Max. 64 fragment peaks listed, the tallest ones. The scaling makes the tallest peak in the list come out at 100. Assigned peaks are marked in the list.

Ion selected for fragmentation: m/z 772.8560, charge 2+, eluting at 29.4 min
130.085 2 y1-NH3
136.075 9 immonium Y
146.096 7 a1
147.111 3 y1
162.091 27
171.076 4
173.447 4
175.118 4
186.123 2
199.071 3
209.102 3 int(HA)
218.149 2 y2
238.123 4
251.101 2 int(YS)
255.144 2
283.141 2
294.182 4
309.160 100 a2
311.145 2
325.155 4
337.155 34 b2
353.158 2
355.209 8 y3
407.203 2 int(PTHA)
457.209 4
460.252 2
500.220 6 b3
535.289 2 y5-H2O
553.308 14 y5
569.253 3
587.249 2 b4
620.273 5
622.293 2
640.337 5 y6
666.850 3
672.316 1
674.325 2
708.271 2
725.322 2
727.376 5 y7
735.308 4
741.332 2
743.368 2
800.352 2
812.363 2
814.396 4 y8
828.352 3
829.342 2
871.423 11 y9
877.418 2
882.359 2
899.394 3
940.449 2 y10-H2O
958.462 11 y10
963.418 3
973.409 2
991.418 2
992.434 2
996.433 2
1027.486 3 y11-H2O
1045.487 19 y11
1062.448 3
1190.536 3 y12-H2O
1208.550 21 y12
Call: (+26)-FYYSSGSSSPTHAK
Certainty: moderate
Measured neutral mass: 1543.697 Da

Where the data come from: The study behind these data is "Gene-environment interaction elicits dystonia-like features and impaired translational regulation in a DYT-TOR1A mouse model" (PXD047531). Organism: Mus musculus. Sample details: material: cerebral cortex; treatment: naive (no nerve injury); fraction: 5. The sample was digested using trypsin. Instrument: Orbitrap Fusion, HCD.